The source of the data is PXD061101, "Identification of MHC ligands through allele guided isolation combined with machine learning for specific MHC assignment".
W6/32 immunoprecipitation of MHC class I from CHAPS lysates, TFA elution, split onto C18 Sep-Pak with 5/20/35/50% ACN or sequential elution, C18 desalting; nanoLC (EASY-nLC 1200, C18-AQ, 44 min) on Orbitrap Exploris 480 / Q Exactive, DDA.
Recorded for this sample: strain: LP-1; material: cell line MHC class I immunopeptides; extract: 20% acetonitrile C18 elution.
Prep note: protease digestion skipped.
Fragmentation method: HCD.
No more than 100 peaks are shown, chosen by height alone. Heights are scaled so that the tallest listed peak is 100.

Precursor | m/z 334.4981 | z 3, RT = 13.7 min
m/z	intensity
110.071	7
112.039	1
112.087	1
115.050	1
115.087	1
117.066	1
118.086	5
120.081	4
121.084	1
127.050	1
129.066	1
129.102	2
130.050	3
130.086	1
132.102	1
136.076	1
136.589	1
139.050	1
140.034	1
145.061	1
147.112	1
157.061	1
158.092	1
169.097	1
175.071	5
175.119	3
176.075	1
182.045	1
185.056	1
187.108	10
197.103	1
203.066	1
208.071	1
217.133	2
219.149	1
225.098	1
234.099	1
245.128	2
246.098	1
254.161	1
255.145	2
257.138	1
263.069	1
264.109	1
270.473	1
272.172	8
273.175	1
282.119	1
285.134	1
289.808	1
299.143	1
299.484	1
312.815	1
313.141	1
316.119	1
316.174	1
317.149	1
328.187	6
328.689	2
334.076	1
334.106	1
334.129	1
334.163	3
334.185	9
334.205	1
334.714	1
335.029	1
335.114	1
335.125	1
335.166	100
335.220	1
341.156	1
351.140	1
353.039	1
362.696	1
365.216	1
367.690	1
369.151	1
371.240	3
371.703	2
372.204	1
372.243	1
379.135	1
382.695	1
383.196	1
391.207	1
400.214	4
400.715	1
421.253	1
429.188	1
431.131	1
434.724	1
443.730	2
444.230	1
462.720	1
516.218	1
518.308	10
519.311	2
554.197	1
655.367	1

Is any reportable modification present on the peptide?
No modifications to list.

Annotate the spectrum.
175.119: y1 +R
272.172: y2 +P
136.589: y2^2
371.240: y3 +V
518.308: y4 +F
655.367: y5 +H
328.187: y5^2
371.703: y6^2 +S
400.214: y7^2 +G
443.730: y8^2 +S
203.066: b2 +DS
158.092: y1-17
254.161: y2-18
255.145: y2-17
362.696: y6-18^2
391.207: y7-18^2
434.724: y8-18^2
185.056: b2-18
175.071: a2
117.066: int(SG-28)
127.050: int(SG-18)
145.061: int(SG)
197.103: int(SH-28)
225.098: int(SH)
257.138: int(HF-28)
264.109: int(GSH-18)
282.119: int(GSH)
285.134: int(HF)
369.151: int(SGSH)
429.188: int(GSHF)
110.071: immonium H
112.087: immonium R-17
120.081: immonium F
121.084: immonium F M+1
176.075: a2 M+1
273.175: y2 M+1
328.689: y5^2 M+1
372.204: y6^2 M+1
372.243: y3 M+1
400.715: y7^2 M+1
444.230: y8^2 M+1
519.311: y4 M+1

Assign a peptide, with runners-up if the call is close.
DSGSHFVPR
Est. probability: 99%

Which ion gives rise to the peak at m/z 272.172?
The ion at m/z 272.172 is y2, corresponding to the last 2 residues (PR), charge 1+.

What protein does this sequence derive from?
Ataxin-1 (ATXN1, P54253), residues 295 to 303.

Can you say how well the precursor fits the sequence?
Error in ppm: -0.2 (calculated m/z 334.4982).